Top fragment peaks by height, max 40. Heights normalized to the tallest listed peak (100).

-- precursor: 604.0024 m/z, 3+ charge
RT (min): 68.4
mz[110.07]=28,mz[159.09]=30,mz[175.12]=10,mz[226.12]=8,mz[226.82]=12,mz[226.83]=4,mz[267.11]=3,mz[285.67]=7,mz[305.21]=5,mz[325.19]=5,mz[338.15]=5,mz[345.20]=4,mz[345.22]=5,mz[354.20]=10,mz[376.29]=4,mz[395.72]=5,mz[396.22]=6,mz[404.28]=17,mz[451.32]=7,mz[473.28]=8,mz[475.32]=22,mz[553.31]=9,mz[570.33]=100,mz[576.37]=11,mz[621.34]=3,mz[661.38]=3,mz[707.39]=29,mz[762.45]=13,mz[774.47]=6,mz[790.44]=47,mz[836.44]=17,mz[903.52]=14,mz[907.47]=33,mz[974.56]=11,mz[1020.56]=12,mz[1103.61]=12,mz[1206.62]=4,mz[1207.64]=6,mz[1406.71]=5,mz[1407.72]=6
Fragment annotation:
y1 175.12
y3 345.22
y4 473.28
y5 570.33
y5++ 285.67
y6 707.39
y6++ 354.20
y7 836.44
y8 907.47
y9 1020.56
y12 1406.71
b1 404.28
b2 475.32
b4 790.44
b5 903.52
b6 974.56
b7 1103.61
y5-NH3 553.31
a1 376.29
a3 576.37
a4 762.45
int. PQ 226.12
int. EH 267.11
int. PQV 325.19
int. AEH 338.15
int. PQVA 396.22
immonium H 110.07
immonium W 159.09
tag ion 305.21
y12 M+1 1407.72
First choice: [+304.2071]-VAEWLAEHPQVAR - very strong, 99%
Modifications: a TMTpro tag on the N-terminus; Elemental formula: C76[13C]7H129N21[15N]2O22; Calculated monoisotopic mass: 1808.9858 Da; Explained intensity: 90%; Backbone bonds with an ion: 10 of 12; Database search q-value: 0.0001; Precursor neutral mass: 1808.985 Da

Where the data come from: The digest was prepared with trypsin. Spectra from Orbitrap Fusion Lumos.